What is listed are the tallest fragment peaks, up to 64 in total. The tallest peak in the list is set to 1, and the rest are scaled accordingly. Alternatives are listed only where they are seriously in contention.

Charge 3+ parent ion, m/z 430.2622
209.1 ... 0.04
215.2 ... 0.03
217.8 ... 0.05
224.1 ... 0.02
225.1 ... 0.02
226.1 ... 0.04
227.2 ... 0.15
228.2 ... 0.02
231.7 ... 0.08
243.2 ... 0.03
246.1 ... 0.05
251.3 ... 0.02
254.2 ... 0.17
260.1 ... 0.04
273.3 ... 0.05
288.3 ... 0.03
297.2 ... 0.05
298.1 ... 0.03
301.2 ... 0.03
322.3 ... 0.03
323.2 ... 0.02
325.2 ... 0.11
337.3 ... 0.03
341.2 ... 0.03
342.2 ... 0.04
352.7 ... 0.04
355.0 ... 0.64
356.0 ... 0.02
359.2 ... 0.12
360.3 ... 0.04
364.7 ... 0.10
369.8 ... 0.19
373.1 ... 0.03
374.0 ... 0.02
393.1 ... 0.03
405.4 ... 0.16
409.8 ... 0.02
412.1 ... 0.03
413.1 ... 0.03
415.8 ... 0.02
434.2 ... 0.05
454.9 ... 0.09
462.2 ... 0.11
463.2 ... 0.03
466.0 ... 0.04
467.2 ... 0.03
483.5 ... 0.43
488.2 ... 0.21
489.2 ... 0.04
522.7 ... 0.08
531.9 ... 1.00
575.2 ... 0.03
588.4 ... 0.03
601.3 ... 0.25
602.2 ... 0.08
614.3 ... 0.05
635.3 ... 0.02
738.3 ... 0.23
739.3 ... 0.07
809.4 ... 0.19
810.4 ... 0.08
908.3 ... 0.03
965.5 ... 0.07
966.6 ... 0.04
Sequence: ILPGVAHLELAR [firm]
PTMs: none | Precursor mass error: -1.2 ppm | Explained intensity: 73% | Bond coverage: 10 of 11 | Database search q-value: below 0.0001 | Species: Bacillus subtilis | Precursor neutral mass: 1287.765 Da
Peak identities:
209.1,b2-H2O
227.2,b2
246.1,y2
341.2,y3-H2O
342.2,y3-NH3
355.0,y10+++
359.2,y3
360.3,y3 13C
369.8,y6++
405.4,y7++
454.9,y8++
462.2,b5-H2O
463.2,b5-H2O 13C
483.5,y9++
488.2,y4
489.2,y4 13C
531.9,y10++
588.4,y11++
601.3,y5
602.2,y5 13C
738.3,y6
739.3,y6 13C
809.4,y7
810.4,y7 13C
965.5,y9
966.6,y9 13C

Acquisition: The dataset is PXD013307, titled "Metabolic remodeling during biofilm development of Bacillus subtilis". The sample was sourced from Bacillus subtilis subsp. subtilis NCIB 3610 = ATCC 6051 = DSM 10. Recorded for this sample: strain: NCIB 3610; material: pellicle biofilm cells; time: 32 h. Proteolysis: trypsin. How were the ions fragmented? By HCD. MS2 resolution: low (0.5 m/z tolerance).